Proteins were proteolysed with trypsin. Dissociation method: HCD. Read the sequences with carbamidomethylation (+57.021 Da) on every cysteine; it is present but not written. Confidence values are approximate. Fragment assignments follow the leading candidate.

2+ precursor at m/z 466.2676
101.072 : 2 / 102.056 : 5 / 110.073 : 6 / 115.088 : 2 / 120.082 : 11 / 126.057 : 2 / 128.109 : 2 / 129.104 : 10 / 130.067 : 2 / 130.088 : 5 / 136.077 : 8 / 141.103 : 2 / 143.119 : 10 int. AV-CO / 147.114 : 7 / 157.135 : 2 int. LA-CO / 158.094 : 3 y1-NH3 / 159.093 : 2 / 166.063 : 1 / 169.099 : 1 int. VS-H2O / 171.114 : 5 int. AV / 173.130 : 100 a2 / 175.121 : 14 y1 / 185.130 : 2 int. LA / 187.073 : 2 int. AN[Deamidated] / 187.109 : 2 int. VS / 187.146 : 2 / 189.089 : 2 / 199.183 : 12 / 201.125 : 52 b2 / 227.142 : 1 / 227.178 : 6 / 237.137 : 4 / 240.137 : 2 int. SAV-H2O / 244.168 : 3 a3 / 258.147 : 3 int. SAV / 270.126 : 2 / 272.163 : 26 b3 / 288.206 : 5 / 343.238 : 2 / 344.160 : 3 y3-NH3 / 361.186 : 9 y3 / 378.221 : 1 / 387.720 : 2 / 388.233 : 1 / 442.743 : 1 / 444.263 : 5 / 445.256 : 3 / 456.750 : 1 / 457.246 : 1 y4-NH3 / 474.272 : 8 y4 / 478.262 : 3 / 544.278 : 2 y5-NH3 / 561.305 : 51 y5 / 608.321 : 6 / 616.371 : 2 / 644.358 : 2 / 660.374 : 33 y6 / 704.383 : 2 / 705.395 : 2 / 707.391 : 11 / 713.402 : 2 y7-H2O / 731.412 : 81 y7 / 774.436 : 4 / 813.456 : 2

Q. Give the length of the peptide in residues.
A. 9 amino acid residues.

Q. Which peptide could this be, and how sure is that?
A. ISAVSLAN[Deamidated]R - probable, 95%

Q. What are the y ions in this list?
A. y1, y3, y4, y5, y6 and y7.

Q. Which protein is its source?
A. ATP-dependent RNA helicase DHX29 (DHX29, Q7Z478), residues 633 to 641.

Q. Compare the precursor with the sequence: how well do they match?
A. theoretical_mz=466.2640; error=+7.7 ppm.